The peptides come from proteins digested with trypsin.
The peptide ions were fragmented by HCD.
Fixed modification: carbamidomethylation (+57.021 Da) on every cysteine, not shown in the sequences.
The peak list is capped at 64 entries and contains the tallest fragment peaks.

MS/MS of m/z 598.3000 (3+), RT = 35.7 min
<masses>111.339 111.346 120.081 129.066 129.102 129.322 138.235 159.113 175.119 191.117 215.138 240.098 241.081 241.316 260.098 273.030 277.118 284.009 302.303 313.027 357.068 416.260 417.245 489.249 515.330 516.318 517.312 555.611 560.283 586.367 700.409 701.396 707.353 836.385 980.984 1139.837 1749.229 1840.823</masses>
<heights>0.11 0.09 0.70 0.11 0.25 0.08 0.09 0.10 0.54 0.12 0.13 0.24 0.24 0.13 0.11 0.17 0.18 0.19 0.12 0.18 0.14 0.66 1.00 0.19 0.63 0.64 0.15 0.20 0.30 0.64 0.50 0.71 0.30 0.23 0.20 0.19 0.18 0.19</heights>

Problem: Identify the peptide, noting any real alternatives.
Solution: KM[+15.9949]NVAFEEQNAVLQR
Match confidence: 90%

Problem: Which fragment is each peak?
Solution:
y1+	175.119
y3+	416.260
y4+	515.330
y5+	586.367
y6+	700.409
b4+	489.249
b5+	560.283
b6+	707.353
int(FE)	277.118
imm F	120.081